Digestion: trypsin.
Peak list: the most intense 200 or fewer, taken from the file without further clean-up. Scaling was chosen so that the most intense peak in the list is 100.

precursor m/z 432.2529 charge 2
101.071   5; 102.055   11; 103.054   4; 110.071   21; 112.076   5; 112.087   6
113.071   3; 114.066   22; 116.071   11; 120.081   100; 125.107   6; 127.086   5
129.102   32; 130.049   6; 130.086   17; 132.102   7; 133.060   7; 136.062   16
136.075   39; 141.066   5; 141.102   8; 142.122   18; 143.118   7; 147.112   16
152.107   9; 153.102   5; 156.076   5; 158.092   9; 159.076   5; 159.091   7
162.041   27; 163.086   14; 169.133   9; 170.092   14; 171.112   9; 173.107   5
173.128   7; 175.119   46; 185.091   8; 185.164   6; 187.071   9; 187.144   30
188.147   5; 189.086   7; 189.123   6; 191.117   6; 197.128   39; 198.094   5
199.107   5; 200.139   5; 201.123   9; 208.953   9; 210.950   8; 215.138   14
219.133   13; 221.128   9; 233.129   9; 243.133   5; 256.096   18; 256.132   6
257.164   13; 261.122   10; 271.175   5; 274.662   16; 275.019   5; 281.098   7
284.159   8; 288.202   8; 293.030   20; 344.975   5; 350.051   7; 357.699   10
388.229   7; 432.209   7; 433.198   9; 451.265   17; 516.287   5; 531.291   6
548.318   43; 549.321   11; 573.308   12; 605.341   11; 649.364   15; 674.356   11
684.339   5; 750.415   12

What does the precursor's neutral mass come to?
Applying (m/z − 1.00728) × 2 yields 862.491 Da.

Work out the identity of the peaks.
imm(R-NH3): 112.09
imm(Y): 136.08
y1-NH3: 158.09
y1: 175.12
a2: 187.14
a2 13C: 188.15
b2-H2O: 197.13
b2: 215.14
y2-NH3: 271.18
y4 2+: 274.66
y2: 288.20
y3: 451.27
y4-NH3: 531.29
y4: 548.32
y4 13C: 549.32
y5: 649.36
y6: 750.42

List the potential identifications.
LTTPYIR
ID confidence: 0.99

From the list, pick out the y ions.
y1, y2, y3, y4, y5 and y6.

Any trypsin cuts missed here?
No site was missed.

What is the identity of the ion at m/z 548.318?
m/z 548.318 is labelled y4, which refers to the last 4 residues (PYIR), charge 1+.

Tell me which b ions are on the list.
b2.